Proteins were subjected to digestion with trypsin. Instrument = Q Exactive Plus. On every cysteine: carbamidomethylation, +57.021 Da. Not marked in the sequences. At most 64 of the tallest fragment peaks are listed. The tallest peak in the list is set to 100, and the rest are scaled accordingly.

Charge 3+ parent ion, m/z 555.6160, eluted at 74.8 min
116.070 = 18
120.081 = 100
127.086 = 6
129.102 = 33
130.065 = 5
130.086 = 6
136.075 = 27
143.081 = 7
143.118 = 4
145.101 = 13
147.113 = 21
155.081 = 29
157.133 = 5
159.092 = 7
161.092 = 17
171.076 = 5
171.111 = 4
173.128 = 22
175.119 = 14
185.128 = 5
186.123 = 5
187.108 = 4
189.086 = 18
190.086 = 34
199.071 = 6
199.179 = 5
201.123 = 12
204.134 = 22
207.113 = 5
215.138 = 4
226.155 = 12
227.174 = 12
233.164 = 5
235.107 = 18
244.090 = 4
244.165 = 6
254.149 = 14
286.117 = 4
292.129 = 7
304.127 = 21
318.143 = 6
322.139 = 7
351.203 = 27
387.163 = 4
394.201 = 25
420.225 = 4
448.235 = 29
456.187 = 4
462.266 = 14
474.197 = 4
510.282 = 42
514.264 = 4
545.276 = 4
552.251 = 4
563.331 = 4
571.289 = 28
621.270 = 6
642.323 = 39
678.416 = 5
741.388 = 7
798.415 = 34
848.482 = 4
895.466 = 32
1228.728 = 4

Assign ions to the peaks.
120.081: imm F, 127.086: int. PG-CO, 129.102: y1-H2O, 130.086: y1-NH3, 136.075: imm Y, 143.118: int. VA-CO, 147.113: y1, 155.081: int. PG, 161.092: a2, 171.076: b2-H2O, 171.111: int. VA, 186.123: y2-H2O, 187.108: y2-NH3, 189.086: b2, 204.134: y2, 207.113: int. FS-CO, 235.107: int. FS, 254.149: int. PGV, 292.129: int. AGY, 304.127: int. FSS-H2O, 318.143: b3-H2O, 322.139: int. FSS, 351.203: y3, 448.235: y9²⁺, 514.264: y4, 571.289: y5, 642.323: y6, 741.388: y7, 798.415: y8, 895.466: y9

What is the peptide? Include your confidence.
STFSSFLPGVAGYFGK
Reliability: 99%
Runners-up: none

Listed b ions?
b2.

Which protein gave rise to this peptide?
Uncharacterized protein (PHATRDRAFT_54686, B7G2A6), residues 104 to 119.

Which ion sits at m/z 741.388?
m/z 741.388 is y7: the last 7 residues (VAGYFGK), charge 1+.

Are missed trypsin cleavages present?
No missed sites.